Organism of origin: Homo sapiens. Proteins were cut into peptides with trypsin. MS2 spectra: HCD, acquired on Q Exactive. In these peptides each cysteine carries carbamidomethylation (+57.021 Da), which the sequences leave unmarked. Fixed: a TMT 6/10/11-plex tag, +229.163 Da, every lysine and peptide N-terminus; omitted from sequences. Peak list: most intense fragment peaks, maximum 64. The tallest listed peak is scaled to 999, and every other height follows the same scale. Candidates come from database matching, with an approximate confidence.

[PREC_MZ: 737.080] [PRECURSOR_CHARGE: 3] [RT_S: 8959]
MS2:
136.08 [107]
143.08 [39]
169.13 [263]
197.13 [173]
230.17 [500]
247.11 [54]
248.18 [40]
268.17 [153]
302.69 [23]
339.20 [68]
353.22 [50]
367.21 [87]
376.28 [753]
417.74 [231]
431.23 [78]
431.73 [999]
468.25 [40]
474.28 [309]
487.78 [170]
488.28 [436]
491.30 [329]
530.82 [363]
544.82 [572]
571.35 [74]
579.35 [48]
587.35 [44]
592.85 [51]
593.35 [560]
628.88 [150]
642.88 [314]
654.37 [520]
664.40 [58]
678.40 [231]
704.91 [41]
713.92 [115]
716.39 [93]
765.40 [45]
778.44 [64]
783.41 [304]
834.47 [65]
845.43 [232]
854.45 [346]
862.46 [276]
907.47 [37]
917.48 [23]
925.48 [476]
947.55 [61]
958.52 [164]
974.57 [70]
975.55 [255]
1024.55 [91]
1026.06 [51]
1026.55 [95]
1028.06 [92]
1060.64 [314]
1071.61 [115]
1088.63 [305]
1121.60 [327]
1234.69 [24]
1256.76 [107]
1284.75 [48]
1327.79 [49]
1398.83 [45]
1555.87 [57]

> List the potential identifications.
FAREEIIPVAAEYDK 0.99

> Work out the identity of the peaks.
* 431.73 = b5^2+
* 376.28 = y1
* 544.82 = b7^2+
* 593.35 = b8^2+
* 654.37 = y3
* 230.17 = tag ion
* 925.48 = y6
* 488.28 = b6^2+
* 854.45 = y5
* 491.30 = y2
* 1121.60 = y8
* 642.88 = b9^2+
* 1060.64 = a7
* 474.28 = y2-NH3
* 1088.63 = b7
* 783.41 = y4
* 862.46 = b5
* 169.13 = internal-PV-CO
* 975.55 = b6
* 845.43 = b5-NH3
* 678.40 = b10^2+
* 197.13 = internal-PV
* 958.52 = b6-NH3
* 268.17 = internal-PVA
* 1071.61 = b7-NH3
* 713.92 = b11^2+
* 1256.76 = a9
* 136.08 = immonium Y
* 716.39 = b4-NH3
* 1024.55 = y7
* 367.21 = b4^2+
* 339.20 = internal-PVAA
* 834.47 = a5
* 778.44 = b12^2+
* 947.55 = a6
* 1555.87 = b12
* 1284.75 = b9
* 765.40 = y4-H2O
* 587.35 = b3-NH3
* 704.91 = b11-H2O^2+
* 468.25 = internal-PVAAE
* 143.08 = internal-AA
* 907.47 = y6-H2O
* 1234.69 = y9
* 302.69 = b3^2+
* 917.48 = b14^2+